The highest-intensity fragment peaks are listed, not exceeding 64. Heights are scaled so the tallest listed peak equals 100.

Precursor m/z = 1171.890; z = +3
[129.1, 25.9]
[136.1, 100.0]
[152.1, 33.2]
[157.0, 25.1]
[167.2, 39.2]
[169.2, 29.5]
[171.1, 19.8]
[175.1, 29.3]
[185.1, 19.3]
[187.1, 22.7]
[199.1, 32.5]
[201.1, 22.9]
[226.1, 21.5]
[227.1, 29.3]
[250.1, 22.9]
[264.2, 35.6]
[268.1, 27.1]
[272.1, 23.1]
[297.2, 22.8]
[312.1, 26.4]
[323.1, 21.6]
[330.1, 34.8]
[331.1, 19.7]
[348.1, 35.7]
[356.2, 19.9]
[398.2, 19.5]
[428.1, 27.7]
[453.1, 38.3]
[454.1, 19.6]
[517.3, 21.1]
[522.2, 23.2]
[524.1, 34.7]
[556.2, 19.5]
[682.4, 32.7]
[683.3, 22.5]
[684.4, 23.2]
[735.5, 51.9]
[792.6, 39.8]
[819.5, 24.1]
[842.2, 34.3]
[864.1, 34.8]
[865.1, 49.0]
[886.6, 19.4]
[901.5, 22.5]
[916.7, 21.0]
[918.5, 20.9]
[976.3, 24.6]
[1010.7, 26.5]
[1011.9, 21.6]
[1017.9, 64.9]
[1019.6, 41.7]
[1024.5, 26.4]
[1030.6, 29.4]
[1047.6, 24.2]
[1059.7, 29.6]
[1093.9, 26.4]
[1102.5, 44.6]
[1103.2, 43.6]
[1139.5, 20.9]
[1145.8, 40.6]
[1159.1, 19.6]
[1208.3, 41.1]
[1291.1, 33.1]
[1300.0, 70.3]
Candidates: unassigned

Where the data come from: The sample under study is from Mus musculus. Spectra were acquired on Orbitrap Fusion Lumos. Expect fragment mass errors of up to 0.5 m/z.